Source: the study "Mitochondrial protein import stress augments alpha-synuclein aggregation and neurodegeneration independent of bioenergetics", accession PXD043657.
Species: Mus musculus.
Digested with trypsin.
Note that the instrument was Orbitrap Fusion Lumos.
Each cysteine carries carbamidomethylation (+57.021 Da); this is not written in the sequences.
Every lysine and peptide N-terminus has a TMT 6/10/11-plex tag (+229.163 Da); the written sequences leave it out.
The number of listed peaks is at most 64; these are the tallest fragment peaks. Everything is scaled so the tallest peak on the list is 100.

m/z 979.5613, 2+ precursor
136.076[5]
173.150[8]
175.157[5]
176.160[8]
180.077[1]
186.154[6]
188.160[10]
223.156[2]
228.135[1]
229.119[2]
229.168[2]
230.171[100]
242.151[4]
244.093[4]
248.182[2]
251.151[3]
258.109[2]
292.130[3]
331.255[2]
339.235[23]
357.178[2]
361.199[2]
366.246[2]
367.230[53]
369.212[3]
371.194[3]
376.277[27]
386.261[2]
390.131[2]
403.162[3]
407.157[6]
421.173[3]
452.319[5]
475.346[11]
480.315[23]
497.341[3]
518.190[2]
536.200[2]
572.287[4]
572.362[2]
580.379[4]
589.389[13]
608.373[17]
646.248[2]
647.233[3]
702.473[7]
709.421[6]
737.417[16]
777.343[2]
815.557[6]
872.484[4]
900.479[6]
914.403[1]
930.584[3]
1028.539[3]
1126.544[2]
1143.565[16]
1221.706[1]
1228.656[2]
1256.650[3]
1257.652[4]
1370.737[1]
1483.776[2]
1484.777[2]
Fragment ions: 376.277 = y1+; 475.346 = y2+; 589.389 = y3+; 702.473 = y4+; 815.557 = y5+; 930.584 = y6+; 1221.706 = y8+; 367.230 = b1+; 480.315 = b2+; 608.373 = b3+; 737.417 = b4+; 900.479 = b5+; 1028.539 = b6+; 1143.565 = b7+; 572.287 = b7++; 1256.650 = b8+; 1483.776 = b10+; 572.362 = y3-NH3+; 1126.544 = b7-NH3+; 339.235 = a1+; 452.319 = a2+; 580.379 = a3+; 709.421 = a4+; 872.484 = a5+; 1228.656 = a8+; 228.135 = internal LN; 229.119 = internal DL; 242.151 = internal LQ; 244.093 = internal QD; 258.109 = internal QE; 292.130 = internal YQ; 357.178 = internal QDL; 371.194 = internal LQE; 403.162 = internal QEY-H2O; 407.157 = internal YQD; 421.173 = internal QEY; 536.200 = internal EYQD; 136.076 = imm Y; 230.171 = intact tag; 1257.652 = b8+ iso1; 1484.777 = b10+ iso1
Top hit: HLQEYQDLLNVK (99%)
Formula: C83[13C]8H146N20[15N]2O25 | Calculated mass: 1957.1039 Da | Precursor error: +2.1 ppm | Backbone bonds with an ion: 11 of 11 | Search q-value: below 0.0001 | Protein match: Glial fibrillary acidic protein (Gfap, P03995) | Species: Mus musculus | Order not fixed by the main ion series: none